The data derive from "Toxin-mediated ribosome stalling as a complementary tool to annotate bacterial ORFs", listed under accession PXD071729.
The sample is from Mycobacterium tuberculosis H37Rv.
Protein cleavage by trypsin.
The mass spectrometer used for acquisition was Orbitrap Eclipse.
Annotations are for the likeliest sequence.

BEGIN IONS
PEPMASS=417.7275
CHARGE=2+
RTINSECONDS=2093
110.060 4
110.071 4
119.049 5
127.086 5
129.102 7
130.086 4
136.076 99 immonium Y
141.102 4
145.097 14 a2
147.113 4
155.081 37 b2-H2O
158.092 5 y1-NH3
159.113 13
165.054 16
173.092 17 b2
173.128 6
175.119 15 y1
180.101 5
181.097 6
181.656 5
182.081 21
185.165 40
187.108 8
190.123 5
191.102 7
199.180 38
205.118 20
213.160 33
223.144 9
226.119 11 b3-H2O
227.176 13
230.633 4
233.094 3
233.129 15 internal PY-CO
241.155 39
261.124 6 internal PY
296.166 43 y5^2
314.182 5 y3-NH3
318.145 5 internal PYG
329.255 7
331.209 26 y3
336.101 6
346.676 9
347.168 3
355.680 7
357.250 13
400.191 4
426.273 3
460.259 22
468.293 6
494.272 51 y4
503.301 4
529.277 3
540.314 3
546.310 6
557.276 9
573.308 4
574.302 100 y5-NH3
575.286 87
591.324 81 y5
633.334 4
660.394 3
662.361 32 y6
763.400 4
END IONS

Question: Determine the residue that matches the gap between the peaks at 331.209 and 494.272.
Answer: The match is tyrosine (Y): gap 163.063, residue mass 163.063.

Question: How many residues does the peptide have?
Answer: Length: 8 residues.

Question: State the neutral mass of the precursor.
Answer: 833.440 Da, which is the difference m/z − 1.00728 multiplied by 2.

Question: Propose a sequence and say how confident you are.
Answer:
  ATAPYGVR (99%)

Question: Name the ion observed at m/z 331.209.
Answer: m/z 331.209 is labelled y3, which refers to the last 3 residues (GVR), charge 1+.

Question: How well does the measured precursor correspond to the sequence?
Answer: The expected m/z is 417.7271, making the error +1.1 ppm.